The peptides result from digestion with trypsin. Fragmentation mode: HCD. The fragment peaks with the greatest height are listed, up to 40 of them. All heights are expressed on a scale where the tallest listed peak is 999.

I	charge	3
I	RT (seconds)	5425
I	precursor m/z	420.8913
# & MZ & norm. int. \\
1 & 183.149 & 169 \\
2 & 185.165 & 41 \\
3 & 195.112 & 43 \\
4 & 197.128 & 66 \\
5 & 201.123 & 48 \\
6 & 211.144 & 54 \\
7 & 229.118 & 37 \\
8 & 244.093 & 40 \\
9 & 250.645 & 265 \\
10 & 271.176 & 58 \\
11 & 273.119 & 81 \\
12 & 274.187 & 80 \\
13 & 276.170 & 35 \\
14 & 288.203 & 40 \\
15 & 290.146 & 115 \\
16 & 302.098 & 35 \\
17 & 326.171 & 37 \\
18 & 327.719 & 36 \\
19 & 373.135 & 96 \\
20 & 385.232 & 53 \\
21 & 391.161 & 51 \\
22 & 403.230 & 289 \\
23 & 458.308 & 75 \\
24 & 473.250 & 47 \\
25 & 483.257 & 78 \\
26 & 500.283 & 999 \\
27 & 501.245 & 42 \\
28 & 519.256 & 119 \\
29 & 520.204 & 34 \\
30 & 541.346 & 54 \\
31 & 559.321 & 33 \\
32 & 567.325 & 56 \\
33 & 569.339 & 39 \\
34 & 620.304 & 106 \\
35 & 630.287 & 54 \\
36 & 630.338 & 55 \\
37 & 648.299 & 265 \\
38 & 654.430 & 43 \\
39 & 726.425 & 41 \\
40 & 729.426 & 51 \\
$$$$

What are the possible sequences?
KFAGDEIPLDR
Chance of being right: 0.99

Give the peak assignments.
* 183.15 = internal IP-CO
* 201.12 = internal LD-CO
* 211.14 = internal IP
* 229.12 = internal LD
* 244.09 = internal AGD
* 250.65 = y4 2+
* 273.12 = y2-NH3
* 276.17 = b2
* 290.15 = y2
* 302.10 = internal GDE
* 326.17 = internal PLD
* 373.14 = internal AGDE
* 391.16 = internal FAGD
* 403.23 = y3
* 483.26 = y4-NH3
* 500.28 = y4
* 501.25 = b5-H2O
* 519.26 = b5
* 620.30 = a6
* 630.29 = b6-H2O
* 648.30 = b6